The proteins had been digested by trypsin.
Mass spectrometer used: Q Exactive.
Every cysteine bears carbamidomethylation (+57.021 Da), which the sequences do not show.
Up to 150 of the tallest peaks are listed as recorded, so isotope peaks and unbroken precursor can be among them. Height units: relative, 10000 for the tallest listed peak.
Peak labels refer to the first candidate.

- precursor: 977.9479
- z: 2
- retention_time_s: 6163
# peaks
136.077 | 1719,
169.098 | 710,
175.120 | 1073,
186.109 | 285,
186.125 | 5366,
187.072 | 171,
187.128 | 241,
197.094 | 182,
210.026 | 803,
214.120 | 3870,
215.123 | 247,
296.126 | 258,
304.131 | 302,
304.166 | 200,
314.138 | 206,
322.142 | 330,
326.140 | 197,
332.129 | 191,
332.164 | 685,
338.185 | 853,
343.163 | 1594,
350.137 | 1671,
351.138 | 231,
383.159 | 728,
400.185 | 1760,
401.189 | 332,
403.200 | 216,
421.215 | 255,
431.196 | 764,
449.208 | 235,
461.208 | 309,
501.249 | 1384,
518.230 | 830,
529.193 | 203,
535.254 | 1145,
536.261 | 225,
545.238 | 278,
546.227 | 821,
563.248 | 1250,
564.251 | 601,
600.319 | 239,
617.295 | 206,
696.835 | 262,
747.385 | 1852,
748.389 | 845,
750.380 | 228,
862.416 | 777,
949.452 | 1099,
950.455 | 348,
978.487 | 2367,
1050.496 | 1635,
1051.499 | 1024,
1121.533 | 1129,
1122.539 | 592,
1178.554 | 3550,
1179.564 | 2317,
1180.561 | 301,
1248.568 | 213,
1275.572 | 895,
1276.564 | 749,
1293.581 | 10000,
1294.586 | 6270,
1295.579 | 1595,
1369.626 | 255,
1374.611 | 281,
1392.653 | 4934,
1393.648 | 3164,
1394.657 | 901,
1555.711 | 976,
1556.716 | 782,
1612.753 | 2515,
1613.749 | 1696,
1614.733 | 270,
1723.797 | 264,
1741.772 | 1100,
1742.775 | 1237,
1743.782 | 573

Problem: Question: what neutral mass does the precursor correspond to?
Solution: 1953.881 Da, where the mass equals 2 times (m/z − 1.00728).

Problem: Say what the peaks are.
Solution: y_1 +R (175.12), y_2 +Y (338.19), y_3 +Y (501.25), y_4 +V (600.32), y_5 +F (747.39), y_6 +D (862.42), y_7 +S (949.45), y_8 +T (1050.50), y_9 +A (1121.53), y_10 +G (1178.55), y_11 +N[Deamidated] (1293.58), y_12 +V (1392.65), y_12 2+ (696.84), y_13 +Y (1555.71), y_14 +G (1612.75), y_15 +E (1741.77), b_2 +NV (214.12), b_3 +E (343.16), b_4 +G (400.19), b_5 +Y (563.25), y_11-H2O (1275.57), b_2-NH3 (197.09), b_3-NH3 (326.14), b_4-NH3 (383.16), b_5-H2O (545.24), b_5-NH3 (546.23), a_2 (186.13), a_5 (535.25), internal EG (187.07), internal EGY-H2O (332.13), internal EGY (350.14), internal VEGY (449.21), immonium Y (136.08), a_2 M+1 (187.13), b_2 M+1 (215.12), internal EGY M+1 (351.14), b_4 M+1 (401.19), a_5 M+1 (536.26), b_5 M+1 (564.25), y_5 M+1 (748.39), y_7 M+1 (950.46), y_8 M+1 (1051.50), y_9 M+1 (1122.54), y_10 M+1 (1179.56), y_10 M+2 (1180.56), y_11 M+1 (1294.59), y_11 M+2 (1295.58), y_12 M+1 (1393.65), y_12 M+2 (1394.66), y_13 M+1 (1556.72), y_14 M+1 (1613.75), y_15 M+1 (1742.78), y_15 M+2 (1743.78)

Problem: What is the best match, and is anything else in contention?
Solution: NVEGYVN[Deamidated]GATSDFVYYR (very high, 99%)

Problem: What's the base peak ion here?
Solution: The ion observed at m/z 1293.581 is y_11. It represents the last 11 residues (NGATSDFVYYR), charge 1+.

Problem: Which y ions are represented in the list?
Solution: y1, y2, y3, y4, y5, y6, y7, y8, y9, y10, y11, y12, y13, y14 and y15.